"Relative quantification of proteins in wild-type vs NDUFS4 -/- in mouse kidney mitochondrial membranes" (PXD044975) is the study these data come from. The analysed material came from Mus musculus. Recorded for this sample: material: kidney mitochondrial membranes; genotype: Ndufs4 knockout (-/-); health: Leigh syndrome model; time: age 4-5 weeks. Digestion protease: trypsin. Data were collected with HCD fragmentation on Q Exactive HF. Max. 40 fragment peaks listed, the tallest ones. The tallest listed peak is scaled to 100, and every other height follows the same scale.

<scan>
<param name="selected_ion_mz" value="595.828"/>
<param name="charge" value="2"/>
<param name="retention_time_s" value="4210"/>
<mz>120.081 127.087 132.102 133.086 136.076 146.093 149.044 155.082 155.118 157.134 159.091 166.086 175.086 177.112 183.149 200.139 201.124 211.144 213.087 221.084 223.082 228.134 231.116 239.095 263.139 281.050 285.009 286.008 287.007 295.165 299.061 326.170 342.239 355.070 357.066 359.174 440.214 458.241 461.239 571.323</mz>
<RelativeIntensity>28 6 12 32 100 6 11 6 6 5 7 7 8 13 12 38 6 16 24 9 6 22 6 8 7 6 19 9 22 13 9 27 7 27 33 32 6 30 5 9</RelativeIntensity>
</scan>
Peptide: NIMVIPDLYL (prob. 99%)
Mods: none
Theoretical neutral mass: 1189.6417 Da
Matched intensity: 43%
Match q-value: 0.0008
Measured neutral mass: 1189.641 Da
Peptide ends: one end was not made by the enzyme
Peak assignments:
132.102  y1+
136.076  immonium Y
200.139  a2+
228.134  b2+
295.165  y2+
326.170  int. IPD
359.174  b3+
458.241  b4+
571.323  b5+